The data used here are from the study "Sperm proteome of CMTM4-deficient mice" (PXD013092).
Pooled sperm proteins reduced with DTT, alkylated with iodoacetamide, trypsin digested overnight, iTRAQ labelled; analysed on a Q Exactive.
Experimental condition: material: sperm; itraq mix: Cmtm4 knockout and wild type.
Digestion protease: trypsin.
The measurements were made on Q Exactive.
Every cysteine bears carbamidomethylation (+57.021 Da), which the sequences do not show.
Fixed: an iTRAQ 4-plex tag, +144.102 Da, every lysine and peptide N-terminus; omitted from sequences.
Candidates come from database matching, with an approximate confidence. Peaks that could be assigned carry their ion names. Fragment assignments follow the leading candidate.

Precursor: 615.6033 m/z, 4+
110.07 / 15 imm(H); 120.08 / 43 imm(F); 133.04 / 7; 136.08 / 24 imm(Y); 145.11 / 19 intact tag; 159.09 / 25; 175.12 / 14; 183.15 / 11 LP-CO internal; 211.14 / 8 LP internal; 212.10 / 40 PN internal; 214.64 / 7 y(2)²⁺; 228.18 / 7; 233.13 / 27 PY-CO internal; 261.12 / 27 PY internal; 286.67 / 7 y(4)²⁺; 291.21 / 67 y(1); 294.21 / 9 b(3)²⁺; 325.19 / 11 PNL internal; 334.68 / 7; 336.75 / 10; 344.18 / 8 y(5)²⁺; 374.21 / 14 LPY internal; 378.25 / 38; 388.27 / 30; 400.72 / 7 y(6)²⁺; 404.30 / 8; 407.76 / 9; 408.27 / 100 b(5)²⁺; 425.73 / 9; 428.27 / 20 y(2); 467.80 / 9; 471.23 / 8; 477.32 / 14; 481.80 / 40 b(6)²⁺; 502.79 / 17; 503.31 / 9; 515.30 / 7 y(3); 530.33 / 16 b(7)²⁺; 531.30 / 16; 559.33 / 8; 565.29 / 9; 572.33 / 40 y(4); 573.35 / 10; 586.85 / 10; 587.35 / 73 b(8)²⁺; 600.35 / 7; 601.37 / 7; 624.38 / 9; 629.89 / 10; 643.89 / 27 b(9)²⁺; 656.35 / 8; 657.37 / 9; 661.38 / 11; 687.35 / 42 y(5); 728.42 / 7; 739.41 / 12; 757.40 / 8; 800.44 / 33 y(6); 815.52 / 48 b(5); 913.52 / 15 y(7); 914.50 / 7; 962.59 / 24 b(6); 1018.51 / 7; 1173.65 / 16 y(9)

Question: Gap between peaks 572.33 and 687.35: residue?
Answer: Peak-to-peak difference 115.02; matches aspartate (D), residue mass 115.03.

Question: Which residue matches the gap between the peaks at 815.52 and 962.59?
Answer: For a gap of 147.07, the match is phenylalanine (F), with residue mass 147.07.

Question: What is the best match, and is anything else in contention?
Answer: KLGLDFPNLPYLIDGSHK, 99%